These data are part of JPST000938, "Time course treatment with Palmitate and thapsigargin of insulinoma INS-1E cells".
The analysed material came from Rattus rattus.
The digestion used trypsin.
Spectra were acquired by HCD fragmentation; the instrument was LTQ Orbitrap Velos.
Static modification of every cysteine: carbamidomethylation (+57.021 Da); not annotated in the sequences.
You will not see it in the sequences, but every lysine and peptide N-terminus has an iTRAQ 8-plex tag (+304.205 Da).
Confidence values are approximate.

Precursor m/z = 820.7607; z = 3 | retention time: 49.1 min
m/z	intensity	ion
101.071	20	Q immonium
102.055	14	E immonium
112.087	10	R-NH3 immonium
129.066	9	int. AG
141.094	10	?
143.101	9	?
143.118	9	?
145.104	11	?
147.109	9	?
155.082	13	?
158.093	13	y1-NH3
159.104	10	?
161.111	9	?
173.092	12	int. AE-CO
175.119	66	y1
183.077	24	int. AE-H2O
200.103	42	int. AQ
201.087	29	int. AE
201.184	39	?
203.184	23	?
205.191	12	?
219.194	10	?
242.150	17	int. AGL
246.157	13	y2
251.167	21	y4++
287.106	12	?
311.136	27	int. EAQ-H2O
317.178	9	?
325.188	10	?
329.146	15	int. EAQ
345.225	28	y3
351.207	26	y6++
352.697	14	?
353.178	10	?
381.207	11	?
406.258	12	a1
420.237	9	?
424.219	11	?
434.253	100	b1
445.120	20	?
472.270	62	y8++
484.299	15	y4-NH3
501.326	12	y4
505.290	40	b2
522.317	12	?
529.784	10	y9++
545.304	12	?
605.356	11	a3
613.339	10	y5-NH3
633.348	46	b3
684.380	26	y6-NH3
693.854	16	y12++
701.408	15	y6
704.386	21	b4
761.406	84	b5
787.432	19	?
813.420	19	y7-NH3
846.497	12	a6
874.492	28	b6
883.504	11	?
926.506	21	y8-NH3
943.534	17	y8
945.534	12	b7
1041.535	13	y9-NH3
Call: EAQAGLAEAQEDLEAERVAR
Confidence: confident
Modifications: only the fixed ones; Elemental formula: C95[13C]7H170N31[15N]O38; Calculated mass: 2459.2559 Da; Matched intensity: 75%; Backbone bonds with an ion: 15 of 19; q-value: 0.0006; Stretches of unproven order: A9-E11, L13-E14, A15-E16